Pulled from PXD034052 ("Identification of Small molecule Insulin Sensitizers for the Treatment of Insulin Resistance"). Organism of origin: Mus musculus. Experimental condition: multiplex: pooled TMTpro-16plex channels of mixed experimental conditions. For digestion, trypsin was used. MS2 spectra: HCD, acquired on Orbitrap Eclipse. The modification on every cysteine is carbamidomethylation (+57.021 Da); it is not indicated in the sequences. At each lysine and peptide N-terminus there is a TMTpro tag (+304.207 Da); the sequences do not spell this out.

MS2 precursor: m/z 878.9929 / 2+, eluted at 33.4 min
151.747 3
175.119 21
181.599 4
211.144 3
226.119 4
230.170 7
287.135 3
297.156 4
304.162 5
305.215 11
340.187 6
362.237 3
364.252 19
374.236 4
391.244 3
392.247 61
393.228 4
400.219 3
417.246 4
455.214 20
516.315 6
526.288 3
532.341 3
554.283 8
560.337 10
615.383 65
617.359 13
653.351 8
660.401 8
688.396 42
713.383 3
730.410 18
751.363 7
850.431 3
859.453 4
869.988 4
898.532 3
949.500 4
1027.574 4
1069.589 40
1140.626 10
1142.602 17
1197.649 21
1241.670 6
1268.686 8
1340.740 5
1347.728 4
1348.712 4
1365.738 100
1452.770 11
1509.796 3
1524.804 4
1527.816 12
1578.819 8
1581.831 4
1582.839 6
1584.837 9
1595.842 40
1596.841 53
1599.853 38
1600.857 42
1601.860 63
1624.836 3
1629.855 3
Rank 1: SPAGAPLEDVVIER
Confidence in the match: 99%
Precursor mass error: +1.2 ppm
Intensity explained: 63%
Bonds covered: 12 of 13
Source protein: Peptidyl-prolyl cis-trans isomerase FKBP10 (Fkbp10, Q61576)
Location: 34-47
Organism: Mus musculus
Neutral mass: 1755.971 Da
Termini: one end was not made by the enzyme
Order not shown by the fragments: P6-L7
Annotated peaks:
151.747 3 ?
175.119 21 y1
181.599 4 ?
211.144 3 PL internal
226.119 4 PAG internal
230.170 7 ?
287.135 3 y2-NH3
297.156 4 PAGA internal
304.162 5 y2
305.215 11 whole tag
340.187 6 PLE internal
362.237 3 ?
364.252 19 a1
374.236 4 ?
391.244 3 ?
392.247 61 b1
393.228 4 ?
400.219 3 y3-NH3
417.246 4 y3
455.214 20 PLED internal
516.315 6 y4
526.288 3 y9-H2O^2+
532.341 3 a3
554.283 8 PLEDV internal
560.337 10 b3
615.383 65 y5
617.359 13 b4
653.351 8 PLEDVV internal
660.401 8 a5
688.396 42 b5
713.383 3 y6-NH3
730.410 18 y6
751.363 7 ?
850.431 3 ?
859.453 4 y7
869.988 4 precursor-H2O^2+
898.532 3 b7
949.500 4 ?
1027.574 4 b8
1069.589 40 y9
1140.626 10 y10
1142.602 17 b9
1197.649 21 y11
1241.670 6 b10
1268.686 8 y12
1340.740 5 b11
1347.728 4 y13-H2O
1348.712 4 y13-NH3
1365.738 100 y13
1452.770 11 ?
1509.796 3 ?
1524.804 4 ?
1527.816 12 ?
1578.819 8 ?
1581.831 4 ?
1582.839 6 ?
1584.837 9 ?
1595.842 40 ?
1596.841 53 ?
1599.853 38 ?
1600.857 42 ?
1601.860 63 ?
1624.836 3 ?
1629.855 3 ?